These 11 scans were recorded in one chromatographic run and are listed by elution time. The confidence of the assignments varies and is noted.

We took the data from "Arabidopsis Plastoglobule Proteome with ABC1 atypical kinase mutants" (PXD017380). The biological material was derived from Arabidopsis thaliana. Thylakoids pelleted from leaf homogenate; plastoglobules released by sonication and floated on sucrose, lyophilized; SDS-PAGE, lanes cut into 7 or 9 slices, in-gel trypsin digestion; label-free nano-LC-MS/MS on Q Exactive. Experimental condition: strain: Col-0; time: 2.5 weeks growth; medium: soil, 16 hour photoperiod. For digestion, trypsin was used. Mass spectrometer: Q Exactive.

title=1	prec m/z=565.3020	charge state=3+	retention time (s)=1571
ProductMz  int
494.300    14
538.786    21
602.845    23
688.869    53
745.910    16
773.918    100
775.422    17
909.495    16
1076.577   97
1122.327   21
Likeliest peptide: FGLGDKPANK(+57.02)DYALK 35%
Neutral mass: 1692.884 Da
Peak annotations:
- y4, 494.30
- y9, 1076.58
- y9++, 538.79
- y10++, 602.85
- y12++, 688.87
- y14++, 773.92

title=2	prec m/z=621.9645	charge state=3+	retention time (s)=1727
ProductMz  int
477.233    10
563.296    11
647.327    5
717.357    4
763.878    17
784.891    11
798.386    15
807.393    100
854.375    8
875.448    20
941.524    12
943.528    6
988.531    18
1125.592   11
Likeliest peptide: SYSGNETHLDLAVAS(+27.99)GSK 20%; or SYSGNETHLDLAVASGS(+27.99)K 20%
Same sequence; the site is what is uncertain.
Neutral mass: 1862.872 Da
Peak annotations for the leading candidate:
- y5, 477.23
- y9, 875.45
- y10, 988.53
- y11, 1125.59
- y11++, 563.30
- y15++, 763.88
- y16++, 807.39
- y16-H2O++, 798.39

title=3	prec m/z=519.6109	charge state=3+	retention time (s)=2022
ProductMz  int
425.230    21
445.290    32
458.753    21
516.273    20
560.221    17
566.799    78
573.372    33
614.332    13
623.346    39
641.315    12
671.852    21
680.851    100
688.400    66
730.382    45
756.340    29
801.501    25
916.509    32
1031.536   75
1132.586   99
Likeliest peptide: PVDLTDDLDKLQGK 99%
Mass error: +1.0 ppm; Share of listed intensity explained: 88%; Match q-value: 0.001; Neutral mass: 1555.811 Da; Stretches of unproven order: K10-K14
Peak annotations:
- y5, 573.37
- y6, 688.40
- y8, 916.51
- y8++, 458.75
- y9, 1031.54
- y9++, 516.27
- y10, 1132.59
- y10++, 566.80
- y11++, 623.35
- y12++, 680.85
- y13++, 730.38
- b6, 641.32
- b7, 756.34
- y11-H2O++, 614.33
- y12-H2O++, 671.85

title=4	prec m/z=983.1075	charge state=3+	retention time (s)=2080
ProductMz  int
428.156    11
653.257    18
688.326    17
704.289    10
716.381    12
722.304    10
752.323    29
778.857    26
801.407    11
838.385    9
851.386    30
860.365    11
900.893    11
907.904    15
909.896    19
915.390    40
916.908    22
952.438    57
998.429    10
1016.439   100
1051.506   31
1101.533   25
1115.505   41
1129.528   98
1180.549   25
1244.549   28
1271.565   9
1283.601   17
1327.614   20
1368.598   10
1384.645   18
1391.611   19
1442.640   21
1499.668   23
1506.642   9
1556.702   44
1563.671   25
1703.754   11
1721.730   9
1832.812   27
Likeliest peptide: LPDSFRPS(+27.99)SNPGTGDFEVTYVDDTM(+15.99)R 40%; or LPDSFRPSS(+27.99)NPGTGDFEVTYVDDTM(+15.99)R 40%; or LPDS(+27.99)FRPSSNPGTGDFEVTYVDDTM(+15.99)R 5%
Same sequence; the site is what is uncertain.
Neutral mass: 2946.301 Da
Peak annotations for the leading candidate:
- y5, 653.26
- y6, 752.32
- y7, 915.39
- y8, 1016.44
- y9, 1115.51
- y10, 1244.55
- y11, 1391.61
- y12, 1506.64
- y13, 1563.67
- y15, 1721.73
- y16++, 909.90
- b6, 716.38
- b10, 1129.53
- b12, 1283.60
- b13, 1384.65
- b15, 1556.70
- b15++, 778.86
- b16, 1703.75
- b17, 1832.81
- b17++, 916.91
- y6-CH4SO, 688.33
- y7-CH4SO, 851.39
- y8-CH4SO, 952.44
- y8-H2O, 998.43
- y9-CH4SO, 1051.51
- y10-CH4SO, 1180.55
- y11-CH4SO, 1327.61
- y12-CH4SO, 1442.64
- y13-CH4SO, 1499.67
- y16-H2O++, 900.89
- b17-H2O++, 907.90
- a10, 1101.53

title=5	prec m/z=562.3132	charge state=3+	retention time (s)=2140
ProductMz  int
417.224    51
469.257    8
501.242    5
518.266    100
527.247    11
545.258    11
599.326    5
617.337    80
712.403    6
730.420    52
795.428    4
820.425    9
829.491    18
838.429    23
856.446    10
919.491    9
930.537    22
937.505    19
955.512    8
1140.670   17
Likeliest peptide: AAATTEPLTVLVTGAGGR 90%
Mass error: +1.3 ppm; Share of listed intensity explained: 94%; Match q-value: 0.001; Neutral mass: 1683.918 Da; Stretches of unproven order: A1-E6, P7-L8, G14-R18
Peak annotations:
- y5, 417.22
- y6, 518.27
- y7, 617.34
- y8, 730.42
- y9, 829.49
- y10, 930.54
- y12, 1140.67
- b6, 545.26
- b9, 856.45
- b10, 955.51
- y6-NH3, 501.24
- y7-H2O, 599.33
- y8-H2O, 712.40
- b6-H2O, 527.25
- b9-H2O, 838.43
- b10-H2O, 937.51

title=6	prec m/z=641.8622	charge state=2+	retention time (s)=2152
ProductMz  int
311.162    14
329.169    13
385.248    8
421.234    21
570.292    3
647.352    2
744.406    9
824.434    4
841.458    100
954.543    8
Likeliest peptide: LSQIPPFDIPR 90%
Mass error: +1.3 ppm; Share of listed intensity explained: 81%; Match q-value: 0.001; Neutral mass: 1281.710 Da; Stretches of unproven order: L1-Q3, F7-R11
Peak annotations:
- y5, 647.35
- y6, 744.41
- y7, 841.46
- y7++, 421.23
- y8, 954.54
- y7-NH3, 824.43
- PPFDI internal, 570.29

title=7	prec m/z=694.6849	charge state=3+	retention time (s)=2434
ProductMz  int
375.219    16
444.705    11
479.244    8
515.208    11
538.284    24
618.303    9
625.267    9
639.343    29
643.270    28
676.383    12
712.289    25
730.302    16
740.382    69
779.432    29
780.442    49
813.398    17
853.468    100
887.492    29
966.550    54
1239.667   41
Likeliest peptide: SLPSDNTQSWLLTTYLDK 90%
Mass error: +0.6 ppm; Share of listed intensity explained: 64%; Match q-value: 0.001; Neutral mass: 2081.033 Da; Stretches of unproven order: S1-Q8, S9-W10, L16-K18
Peak annotations:
- y3, 375.22
- y4, 538.28
- y5, 639.34
- y6, 740.38
- y7, 853.47
- y8, 966.55
- y10, 1239.67
- PSDNT internal, 515.21
- PSDNTQ internal, 643.27

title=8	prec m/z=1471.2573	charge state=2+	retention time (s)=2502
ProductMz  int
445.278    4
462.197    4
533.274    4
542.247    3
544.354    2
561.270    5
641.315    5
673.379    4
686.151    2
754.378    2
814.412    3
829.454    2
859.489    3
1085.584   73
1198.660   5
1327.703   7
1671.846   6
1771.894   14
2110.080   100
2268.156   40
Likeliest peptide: FEQGVIGTPQLTDS(+27.99)IEIPESVEVLGQK 25%; or FEQGVIGTPQLT(+27.99)DSIEIPESVEVLGQK 10%
Same sequence; the site is what is uncertain.
Neutral mass: 2940.500 Da
Peak annotations for the leading candidate:
- y4, 445.28
- y5, 544.35
- y6, 673.38
- y8, 859.49
- y10, 1085.58
- y11, 1198.66
- y12, 1327.70
- y16, 1771.89
- y19, 2110.08
- y21, 2268.16
- b4, 462.20
- b5, 561.27
- b8-H2O, 814.41
- a5, 533.27
- PESVE internal, 542.25
- PESVEV internal, 641.32

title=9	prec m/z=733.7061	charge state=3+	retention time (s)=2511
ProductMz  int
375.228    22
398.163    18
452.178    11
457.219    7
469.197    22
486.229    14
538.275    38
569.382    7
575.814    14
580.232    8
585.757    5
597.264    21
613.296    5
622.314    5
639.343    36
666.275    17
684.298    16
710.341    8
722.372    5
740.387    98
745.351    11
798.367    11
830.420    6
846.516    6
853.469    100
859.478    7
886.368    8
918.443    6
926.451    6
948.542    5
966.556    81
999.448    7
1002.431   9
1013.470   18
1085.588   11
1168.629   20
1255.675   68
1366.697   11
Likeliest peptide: FSLPADNAQSW(+15.99)LLTTYLDK 90%
Mass error: +3.1 ppm; Share of listed intensity explained: 70%; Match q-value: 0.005; Neutral mass: 2198.096 Da; Stretches of unproven order: F1-L3, P4-N7, A8-Q9, T15-Y16, L17-K19
Peak annotations:
- y3, 375.23
- y5, 639.34
- y6, 740.39
- y7, 853.47
- y8, 966.56
- y9, 1168.63
- y10, 1255.68
- y16++, 926.45
- b7, 745.35
- y5-NH3, 622.31
- y6-H2O, 722.37
- y8-H2O, 948.54
- y9-H2O++, 575.81
- y11-NH3, 1366.70
- b6-H2O, 613.30
- b8-H2O, 798.37
- b10-H2O, 1013.47
- PADNAQ internal, 597.26

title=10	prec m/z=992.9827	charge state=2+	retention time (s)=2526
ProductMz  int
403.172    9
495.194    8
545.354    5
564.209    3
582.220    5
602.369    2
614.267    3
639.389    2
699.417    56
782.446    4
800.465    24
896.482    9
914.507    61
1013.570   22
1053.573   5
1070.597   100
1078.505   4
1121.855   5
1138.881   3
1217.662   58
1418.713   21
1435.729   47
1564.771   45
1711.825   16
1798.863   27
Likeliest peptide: WSFEW(+31.99)FGVNTPGSLAVR 90%
Mass error: +1.5 ppm; Share of listed intensity explained: 94%; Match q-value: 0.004; Neutral mass: 1983.951 Da; Stretches of unproven order: G12-R17
Peak annotations:
- y6, 602.37
- y7, 699.42
- y8, 800.47
- y9, 914.51
- y10, 1013.57
- y11, 1070.60
- y12, 1217.66
- y13, 1435.73
- y14, 1564.77
- y15, 1711.83
- y16, 1798.86
- y8-H2O, 782.45
- y9-H2O, 896.48
- y11-NH3, 1053.57
- y13-NH3, 1418.71
- b3-H2O, 403.17
- SFEW(+31.99) internal, 582.22

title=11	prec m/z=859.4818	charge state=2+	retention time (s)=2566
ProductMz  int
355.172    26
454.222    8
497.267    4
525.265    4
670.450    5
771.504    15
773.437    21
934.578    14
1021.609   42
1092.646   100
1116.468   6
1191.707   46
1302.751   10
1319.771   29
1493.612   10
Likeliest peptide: ATPEQVASYTLK(+27.99)LLR 65%; or ATPEQVASYT(+27.99)LKLLR 20%
Same sequence; the site is what is uncertain.
Neutral mass: 1716.949 Da
Peak annotations for the leading candidate:
- y5, 670.45
- y6, 771.50
- y7, 934.58
- y8, 1021.61
- y9, 1092.65
- y10, 1191.71
- y11, 1319.77
- y13++, 773.44
- y11-NH3, 1302.75
- PEQVA internal, 525.27